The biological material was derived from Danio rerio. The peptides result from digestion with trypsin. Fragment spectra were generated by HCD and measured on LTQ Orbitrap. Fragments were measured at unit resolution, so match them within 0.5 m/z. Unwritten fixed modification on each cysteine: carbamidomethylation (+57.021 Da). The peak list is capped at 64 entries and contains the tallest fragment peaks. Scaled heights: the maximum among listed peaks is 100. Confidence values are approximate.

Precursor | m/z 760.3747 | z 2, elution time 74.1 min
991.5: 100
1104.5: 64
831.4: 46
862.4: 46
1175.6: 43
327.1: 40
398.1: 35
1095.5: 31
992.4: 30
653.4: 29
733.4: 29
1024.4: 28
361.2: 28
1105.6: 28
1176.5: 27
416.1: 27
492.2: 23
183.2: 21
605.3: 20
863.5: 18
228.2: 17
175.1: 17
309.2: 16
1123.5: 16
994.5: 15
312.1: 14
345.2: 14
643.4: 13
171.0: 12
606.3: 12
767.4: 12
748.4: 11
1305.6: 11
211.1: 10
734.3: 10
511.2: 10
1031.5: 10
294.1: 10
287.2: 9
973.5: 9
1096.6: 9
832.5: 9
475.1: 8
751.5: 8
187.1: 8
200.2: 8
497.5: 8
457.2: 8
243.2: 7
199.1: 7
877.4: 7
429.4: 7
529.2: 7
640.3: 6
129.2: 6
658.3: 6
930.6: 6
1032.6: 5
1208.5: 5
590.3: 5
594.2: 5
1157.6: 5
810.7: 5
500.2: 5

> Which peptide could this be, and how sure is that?
ESQALEEQLMSVR - near certain, 99%

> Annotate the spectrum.
y8	991.5
y9	1104.5
y7	862.4
y10	1175.6
b3-H2O	327.1
b4-H2O	398.1
y8 isotope	992.4
y6	733.4
y3	361.2
y9 isotope	1105.6
y10 isotope	1176.5
b4	416.1
y4	492.2
y5	605.3
y7 isotope	863.5
y1	175.1
b3	345.2
y11-H2O^2	643.4
y6 isotope	734.3
b5-H2O	511.2
y8-H2O	973.5
prec-H2O^2	751.5
b2-H2O	199.1
b5	529.2
b6-H2O	640.3
b6	658.3
y10-H2O	1157.6